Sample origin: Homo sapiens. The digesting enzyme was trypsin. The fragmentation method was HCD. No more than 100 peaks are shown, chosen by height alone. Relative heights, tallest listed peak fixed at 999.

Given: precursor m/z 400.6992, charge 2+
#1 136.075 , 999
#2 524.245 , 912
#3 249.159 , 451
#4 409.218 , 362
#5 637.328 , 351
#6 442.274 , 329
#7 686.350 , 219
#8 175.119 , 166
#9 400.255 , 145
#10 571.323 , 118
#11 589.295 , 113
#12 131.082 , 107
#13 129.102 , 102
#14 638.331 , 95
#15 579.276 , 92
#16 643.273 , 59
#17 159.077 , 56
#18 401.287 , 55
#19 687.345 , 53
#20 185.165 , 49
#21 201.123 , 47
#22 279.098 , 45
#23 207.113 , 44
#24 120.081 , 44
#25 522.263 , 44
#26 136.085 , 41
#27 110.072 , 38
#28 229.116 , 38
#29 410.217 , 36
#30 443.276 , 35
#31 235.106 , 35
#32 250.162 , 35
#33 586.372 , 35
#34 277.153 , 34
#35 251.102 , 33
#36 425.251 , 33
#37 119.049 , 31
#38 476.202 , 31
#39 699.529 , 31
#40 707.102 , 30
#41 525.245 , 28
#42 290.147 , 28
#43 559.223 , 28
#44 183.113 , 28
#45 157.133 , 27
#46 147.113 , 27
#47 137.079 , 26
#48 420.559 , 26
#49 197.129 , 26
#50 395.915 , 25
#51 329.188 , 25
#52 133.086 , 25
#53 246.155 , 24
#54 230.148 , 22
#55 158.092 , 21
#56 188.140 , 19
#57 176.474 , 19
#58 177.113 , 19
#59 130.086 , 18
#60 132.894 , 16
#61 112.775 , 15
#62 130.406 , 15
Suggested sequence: YLDYAR
Est. probability: 98%
Close rivals: none close
Elemental formula: C37H53N9O11 | Mass error: -3.3 ppm | Intensity explained: 62% | From protein: Melanoma-associated antigen D2 (MAGED2, Q9UNF1) | Residues: 425-430 | Neutral mass: 799.384 Da
Explained peaks: Y immonium 136.075, Y immonium M+1 137.079, y1-17 158.092, y1 175.119, internal-LD-28 201.123, internal-YA-28 207.113, internal-LD 229.116, internal-YA 235.106, y2 246.155, a2 249.159, a2 M+1 250.162, internal-DY-28 251.102, b2 277.153, internal-DY 279.098, y3 409.218, y4 524.245, y4 M+1 525.245, y5 637.328, y5 M+1 638.331